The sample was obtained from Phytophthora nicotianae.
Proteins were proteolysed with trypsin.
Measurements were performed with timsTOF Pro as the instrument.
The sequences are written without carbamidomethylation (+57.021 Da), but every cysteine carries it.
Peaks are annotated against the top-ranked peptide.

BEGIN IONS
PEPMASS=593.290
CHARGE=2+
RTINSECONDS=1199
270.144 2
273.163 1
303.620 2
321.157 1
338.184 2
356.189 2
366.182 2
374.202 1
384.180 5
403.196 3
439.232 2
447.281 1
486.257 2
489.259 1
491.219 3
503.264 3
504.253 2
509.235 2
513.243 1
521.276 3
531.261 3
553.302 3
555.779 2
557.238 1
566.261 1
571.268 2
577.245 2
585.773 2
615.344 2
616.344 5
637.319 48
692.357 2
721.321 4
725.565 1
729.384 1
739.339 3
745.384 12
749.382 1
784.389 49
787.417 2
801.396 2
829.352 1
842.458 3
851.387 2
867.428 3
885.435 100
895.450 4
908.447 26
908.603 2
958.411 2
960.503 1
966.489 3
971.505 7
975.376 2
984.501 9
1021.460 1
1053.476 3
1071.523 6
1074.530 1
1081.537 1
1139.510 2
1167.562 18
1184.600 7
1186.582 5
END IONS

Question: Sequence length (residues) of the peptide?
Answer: Residues: 11.

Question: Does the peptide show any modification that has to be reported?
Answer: No reportable modification.

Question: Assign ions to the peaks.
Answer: 637.319 y5 | 784.389 y6 +F | 885.435 y7 +T | 984.501 y8 +V | 1071.523 y9 +S | 384.180 y6-NH3 2+ | 867.428 y7-H2O | 966.489 y8-H2O | 555.779 y10-H2O 2+ | 531.261 b6-H2O | 1021.460 b10-H2O

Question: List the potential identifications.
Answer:
  GGSVTFPEYTK | very high, 99%

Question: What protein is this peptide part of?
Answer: 1,3-beta-glucan synthase (L914_15783, W2MQK8), residues 2024 to 2034; number of other genes with the same peptide: 2.

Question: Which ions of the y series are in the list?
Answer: y5, y6, y7, y8 and y9.